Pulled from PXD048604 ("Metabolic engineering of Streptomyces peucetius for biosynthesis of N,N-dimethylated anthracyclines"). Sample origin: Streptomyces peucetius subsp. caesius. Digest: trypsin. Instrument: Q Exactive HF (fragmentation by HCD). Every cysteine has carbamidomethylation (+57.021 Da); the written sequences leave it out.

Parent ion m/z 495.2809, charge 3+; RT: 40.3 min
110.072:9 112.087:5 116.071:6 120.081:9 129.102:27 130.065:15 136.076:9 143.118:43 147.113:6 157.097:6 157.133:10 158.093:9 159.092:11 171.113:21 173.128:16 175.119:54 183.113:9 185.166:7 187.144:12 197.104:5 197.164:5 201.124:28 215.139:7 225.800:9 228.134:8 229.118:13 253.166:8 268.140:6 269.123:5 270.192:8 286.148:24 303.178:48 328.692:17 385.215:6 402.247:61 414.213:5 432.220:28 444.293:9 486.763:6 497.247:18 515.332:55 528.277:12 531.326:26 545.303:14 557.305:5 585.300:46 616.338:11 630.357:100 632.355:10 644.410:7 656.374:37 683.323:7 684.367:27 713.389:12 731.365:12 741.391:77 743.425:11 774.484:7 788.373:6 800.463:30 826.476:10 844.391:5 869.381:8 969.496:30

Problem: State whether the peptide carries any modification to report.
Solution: No.

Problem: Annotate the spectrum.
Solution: 630.357 y(5); 741.391 b(7); 402.247 y(3); 515.332 y(4); 175.119 y(1); 303.178 y(2); 585.300 b(5); 143.118 int(GL-28); 656.374 a(6); 800.463 y(7); 969.496 b(9); 201.124 int(LD-28); 684.367 b(6); 129.102 int(GV-28); 286.148 y(2)-17; 171.113 int(GL); 229.118 int(LD); 528.277 b(4); 158.093 y(1)-17; 228.134 int(VQ); 253.166 b(2)-17; 270.192 b(2); 157.097 int(GV); 385.215 y(3)-17; 557.305 a(5); 112.087 imm(R-17)

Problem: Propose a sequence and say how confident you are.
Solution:
- LREEGVGLDLVQR [99%]
Apparently also in the isolation window: GRPADWADAIEAGR [z=3] - 432.220 y(4); 497.247 b(5); 545.303 y(5); 616.338 y(6); 683.323 b(6); 731.365 y(7)